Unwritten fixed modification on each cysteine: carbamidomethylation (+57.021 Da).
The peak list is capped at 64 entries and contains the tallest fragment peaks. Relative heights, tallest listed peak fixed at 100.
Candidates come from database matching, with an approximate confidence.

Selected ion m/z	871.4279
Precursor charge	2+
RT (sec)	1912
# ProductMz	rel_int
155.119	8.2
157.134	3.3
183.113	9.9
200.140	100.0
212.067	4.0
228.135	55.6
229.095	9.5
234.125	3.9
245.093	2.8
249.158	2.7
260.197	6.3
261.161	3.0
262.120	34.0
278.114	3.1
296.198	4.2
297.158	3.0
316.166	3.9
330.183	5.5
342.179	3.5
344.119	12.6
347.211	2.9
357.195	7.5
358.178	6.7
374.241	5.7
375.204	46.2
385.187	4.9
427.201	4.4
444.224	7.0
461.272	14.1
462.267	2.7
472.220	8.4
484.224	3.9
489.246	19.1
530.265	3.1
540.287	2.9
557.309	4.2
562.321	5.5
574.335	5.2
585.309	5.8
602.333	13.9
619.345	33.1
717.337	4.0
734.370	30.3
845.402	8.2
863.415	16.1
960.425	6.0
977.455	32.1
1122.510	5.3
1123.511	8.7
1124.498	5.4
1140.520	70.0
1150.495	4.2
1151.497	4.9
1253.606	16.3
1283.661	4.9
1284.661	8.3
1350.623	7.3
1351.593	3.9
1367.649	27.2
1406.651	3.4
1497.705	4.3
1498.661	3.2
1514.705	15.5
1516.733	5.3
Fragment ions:
| m/z | ion |
|---|---|
| 260.197 | y2+ +IK |
| 374.241 | y3+ +N |
| 461.272 | y4+ +S |
| 562.321 | y5+ +T |
| 619.345 | y6+ +G |
| 734.370 | y7+ +N(deam) |
| 863.415 | y8+ +E |
| 977.455 | y9+ +N |
| 1140.520 | y10+ +Y |
| 1253.606 | y11+ +I |
| 1367.649 | y12+ +N |
| 1514.705 | y13+ +F |
| 228.135 | b2+ +NL |
| 375.204 | b3+ +F |
| 489.246 | b4+ +N |
| 602.333 | b5+ +I |
| 1123.511 | b9+ |
| 717.337 | y7-NH3+ |
| 845.402 | y8-H2O+ |
| 960.425 | y9-NH3+ |
| 1122.510 | y10-H2O+ |
| 1497.705 | y13-NH3+ |
| 357.195 | b3-H2O+ |
| 358.178 | b3-NH3+ |
| 472.220 | b4-NH3+ |
| 585.309 | b5-NH3+ |
| 1351.593 | b12-NH3+ |
| 200.140 | a2+ |
| 347.211 | a3+ |
| 574.335 | a5+ |
| 234.125 | int. FN-CO |
| 261.161 | int. LF |
| 262.120 | int. FN |
| 278.114 | int. YN |
Candidates:
#1 NLFNIYNEN(deam)GTSNIK, 99%
Mods: deamidation on N9
Chemical formula: C76H116N20O27
Theoretical neutral mass: 1740.8319 Da
Bond coverage: 12 of 14
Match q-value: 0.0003
Order taken from the database: N1-L2, I14-K15

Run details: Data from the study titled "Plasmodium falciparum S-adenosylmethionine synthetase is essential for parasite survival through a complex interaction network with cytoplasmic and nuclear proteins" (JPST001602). Sample details: organism: Plasmodium falciparum; strain: NF54; extract: streptavidin pull-down of biotinylated proteins; method: nanoLC-MS/MS Orbitrap Exploris 480 DDA positive mode. Digestion enzyme: trypsin. These are HCD spectra.